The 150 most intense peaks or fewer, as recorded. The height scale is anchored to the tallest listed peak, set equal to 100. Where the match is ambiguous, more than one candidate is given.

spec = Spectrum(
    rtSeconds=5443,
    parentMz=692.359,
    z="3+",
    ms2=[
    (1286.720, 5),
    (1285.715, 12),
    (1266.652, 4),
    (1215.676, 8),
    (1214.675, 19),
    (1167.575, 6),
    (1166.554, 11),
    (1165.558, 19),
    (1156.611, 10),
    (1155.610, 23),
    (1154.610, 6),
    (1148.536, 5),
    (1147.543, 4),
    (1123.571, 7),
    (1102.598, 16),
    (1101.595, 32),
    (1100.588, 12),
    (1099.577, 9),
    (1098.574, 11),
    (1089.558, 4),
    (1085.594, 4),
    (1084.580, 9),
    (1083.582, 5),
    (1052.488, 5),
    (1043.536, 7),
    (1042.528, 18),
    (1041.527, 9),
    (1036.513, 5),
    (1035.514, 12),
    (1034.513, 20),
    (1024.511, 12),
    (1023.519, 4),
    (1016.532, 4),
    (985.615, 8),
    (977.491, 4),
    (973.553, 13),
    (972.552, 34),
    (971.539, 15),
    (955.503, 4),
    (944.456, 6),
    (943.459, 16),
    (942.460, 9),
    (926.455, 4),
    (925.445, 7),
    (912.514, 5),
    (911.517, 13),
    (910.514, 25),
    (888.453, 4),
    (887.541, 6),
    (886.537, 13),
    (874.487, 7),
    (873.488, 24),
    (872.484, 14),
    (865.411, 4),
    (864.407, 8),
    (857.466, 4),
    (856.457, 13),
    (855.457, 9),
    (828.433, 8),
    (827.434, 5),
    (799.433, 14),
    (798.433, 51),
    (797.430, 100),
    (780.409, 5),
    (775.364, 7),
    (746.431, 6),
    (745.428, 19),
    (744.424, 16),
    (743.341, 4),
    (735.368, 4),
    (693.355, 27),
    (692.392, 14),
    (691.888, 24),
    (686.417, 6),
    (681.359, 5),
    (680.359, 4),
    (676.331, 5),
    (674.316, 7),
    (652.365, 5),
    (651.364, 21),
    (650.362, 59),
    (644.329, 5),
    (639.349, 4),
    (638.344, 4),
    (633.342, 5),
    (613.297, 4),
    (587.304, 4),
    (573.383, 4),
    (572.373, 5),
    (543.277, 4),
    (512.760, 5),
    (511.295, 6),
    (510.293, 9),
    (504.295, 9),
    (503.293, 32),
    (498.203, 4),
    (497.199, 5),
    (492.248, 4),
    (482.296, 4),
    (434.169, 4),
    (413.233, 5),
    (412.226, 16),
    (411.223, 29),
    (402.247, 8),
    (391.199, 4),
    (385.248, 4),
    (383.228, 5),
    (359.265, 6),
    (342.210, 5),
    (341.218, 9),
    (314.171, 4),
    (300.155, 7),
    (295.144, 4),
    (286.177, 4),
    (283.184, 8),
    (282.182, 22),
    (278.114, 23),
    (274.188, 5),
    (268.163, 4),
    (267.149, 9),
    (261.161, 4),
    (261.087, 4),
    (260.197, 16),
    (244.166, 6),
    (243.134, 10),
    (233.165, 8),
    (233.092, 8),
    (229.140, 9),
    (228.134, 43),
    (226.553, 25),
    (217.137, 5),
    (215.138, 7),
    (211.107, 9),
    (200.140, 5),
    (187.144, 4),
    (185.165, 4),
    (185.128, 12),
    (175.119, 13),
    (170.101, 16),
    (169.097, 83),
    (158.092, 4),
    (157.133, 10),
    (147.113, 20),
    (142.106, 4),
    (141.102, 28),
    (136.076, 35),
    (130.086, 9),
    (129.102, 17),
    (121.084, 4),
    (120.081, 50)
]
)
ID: YNITKDEIGMIFFTQVR
Conf.: 99%
Calculated monoisotopic mass: 2074.0557 Da
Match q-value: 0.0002
From protein: 3-oxoacyl-(Acyl-carrier-protein) synthase III (Ferpe_0636, H9UB72)
Position in protein: 239-255
Taxon: Fervidobacterium pennivorans
Precursor neutral mass: 2074.055 Da
Order not fixed by the main ion series: Y1-N2, K5-D6
Ions assigned:
imm. F 120.08
imm. F M+1 121.08
imm. Y 136.08
y1-NH3 158.09
y1 175.12
b2-NH3 261.09
y2 274.19
b2 278.11
int. EIG 300.16
b3 391.20
y3 402.25
b4 492.25
y4 503.29
y4 M+1 504.30
y5-NH3 633.34
y5 650.36
y5 M+1 651.36
y5 M+2 652.37
b6 735.37
y6-NH3 780.41
y6 797.43
y6 M+1 798.43
y6 M+2 799.43
b7 864.41
b7 M+1 865.41
y7 910.51
y7 M+1 911.52
y7 M+2 912.51
b16-NH3²⁺ 942.46
b8 977.49
b9 1034.51
b9 M+1 1035.51
b9 M+2 1036.51
y9 1098.57
y9 M+1 1099.58
y9 M+2 1100.59
b10-H2O 1147.54
b10-NH3 1148.54
b10 1165.56
b10 M+1 1166.55
Probably co-isolated: VQLVDFGTFEVK (2+, m/z 691.37): y1 147.11, b2 228.13, b3 341.22, y6 680.36, y7 827.43, y9 1041.53, y10 1154.61

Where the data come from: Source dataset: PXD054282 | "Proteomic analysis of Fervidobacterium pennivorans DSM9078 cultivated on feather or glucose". Origin (species): Fervidobacterium pennivorans DSM 9078. Digestion was done with trypsin. Source instrument: Orbitrap Exploris 480.